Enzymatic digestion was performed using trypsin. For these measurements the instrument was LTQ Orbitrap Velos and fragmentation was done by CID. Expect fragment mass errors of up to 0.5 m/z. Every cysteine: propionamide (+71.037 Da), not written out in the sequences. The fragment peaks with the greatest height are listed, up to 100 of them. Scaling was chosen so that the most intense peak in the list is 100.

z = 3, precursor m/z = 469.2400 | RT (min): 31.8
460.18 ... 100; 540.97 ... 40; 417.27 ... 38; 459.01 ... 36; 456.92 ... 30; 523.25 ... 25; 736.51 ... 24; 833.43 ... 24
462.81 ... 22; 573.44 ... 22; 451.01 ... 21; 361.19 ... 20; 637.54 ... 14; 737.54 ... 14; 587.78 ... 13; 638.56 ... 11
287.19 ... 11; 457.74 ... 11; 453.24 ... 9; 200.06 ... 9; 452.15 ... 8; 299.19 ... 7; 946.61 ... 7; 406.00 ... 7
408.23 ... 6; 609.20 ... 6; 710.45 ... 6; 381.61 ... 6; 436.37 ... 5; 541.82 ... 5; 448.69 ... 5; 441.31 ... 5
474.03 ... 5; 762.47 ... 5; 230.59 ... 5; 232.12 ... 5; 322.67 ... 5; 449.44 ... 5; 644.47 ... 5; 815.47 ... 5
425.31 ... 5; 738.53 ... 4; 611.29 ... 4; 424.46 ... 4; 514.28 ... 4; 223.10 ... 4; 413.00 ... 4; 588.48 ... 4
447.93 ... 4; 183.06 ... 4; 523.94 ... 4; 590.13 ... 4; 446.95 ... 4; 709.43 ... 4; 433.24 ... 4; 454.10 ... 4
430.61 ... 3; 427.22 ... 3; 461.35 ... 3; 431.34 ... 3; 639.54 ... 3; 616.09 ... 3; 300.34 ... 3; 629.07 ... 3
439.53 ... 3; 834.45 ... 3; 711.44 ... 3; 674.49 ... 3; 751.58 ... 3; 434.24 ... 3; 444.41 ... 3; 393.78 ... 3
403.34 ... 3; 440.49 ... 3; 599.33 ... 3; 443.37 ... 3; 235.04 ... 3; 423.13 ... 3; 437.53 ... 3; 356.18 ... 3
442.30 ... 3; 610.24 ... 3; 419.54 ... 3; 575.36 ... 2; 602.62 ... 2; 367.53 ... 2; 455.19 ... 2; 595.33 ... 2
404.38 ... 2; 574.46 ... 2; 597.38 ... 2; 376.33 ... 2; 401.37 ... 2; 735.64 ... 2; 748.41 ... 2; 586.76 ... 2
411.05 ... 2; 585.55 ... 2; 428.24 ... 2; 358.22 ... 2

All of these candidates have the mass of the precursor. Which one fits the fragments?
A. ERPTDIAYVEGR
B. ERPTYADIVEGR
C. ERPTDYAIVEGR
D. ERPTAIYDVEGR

It's C: ERPTDYAIVEGR.

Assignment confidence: 0.99
Labelled peaks:
m/z 232.12: y2
m/z 287.19: y5++
m/z 361.19: y3
m/z 417.27: b7++
m/z 460.18: y4
m/z 461.35: y4 13C
m/z 523.25: b9++
m/z 573.44: y5
m/z 574.46: y5 13C
m/z 587.78: b10++
m/z 599.33: b5
m/z 644.47: y6
m/z 762.47: b6
m/z 833.43: b7
m/z 834.45: b7 13C
m/z 946.61: b8